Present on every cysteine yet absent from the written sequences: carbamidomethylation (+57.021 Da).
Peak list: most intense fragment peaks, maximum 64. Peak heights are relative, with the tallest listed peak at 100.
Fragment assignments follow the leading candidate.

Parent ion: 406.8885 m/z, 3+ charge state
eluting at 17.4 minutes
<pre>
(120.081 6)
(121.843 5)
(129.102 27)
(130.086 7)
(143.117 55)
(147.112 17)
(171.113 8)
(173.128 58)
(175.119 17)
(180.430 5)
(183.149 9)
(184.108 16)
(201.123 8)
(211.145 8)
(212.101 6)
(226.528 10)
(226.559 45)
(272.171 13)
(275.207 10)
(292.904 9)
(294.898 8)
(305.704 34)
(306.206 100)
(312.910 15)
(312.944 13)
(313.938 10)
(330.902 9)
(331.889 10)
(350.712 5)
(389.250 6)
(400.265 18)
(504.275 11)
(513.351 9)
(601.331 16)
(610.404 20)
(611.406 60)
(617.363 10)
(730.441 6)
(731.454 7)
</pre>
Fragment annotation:
- a2, 143.117
- y1-H2O, 129.102
- y1, 147.112
- y4, 504.275
- y5, 617.363
- y2, 275.207
- b2, 171.113
- y1-NH3, 130.086
- y6, 730.441
First choice: AVNGM[+15.9949]LLNDKK
Estimated confidence: 0.99
Alternatives: none found
Modified residues: oxidation on M5; Formula: C51H91N15O17S; Monoisotopic mass: 1217.6438 Da; Share of listed intensity explained: 21%; Bonds covered: 6 of 10; Neutral mass: 1217.644 Da

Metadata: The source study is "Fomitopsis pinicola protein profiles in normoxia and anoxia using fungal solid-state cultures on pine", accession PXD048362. Source organism: Fomitopsis pinicola. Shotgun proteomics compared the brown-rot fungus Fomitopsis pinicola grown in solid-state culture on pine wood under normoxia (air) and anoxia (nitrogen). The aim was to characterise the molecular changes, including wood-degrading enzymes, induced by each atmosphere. The digesting enzyme was trypsin. Mass spectrometer: Orbitrap Exploris 480.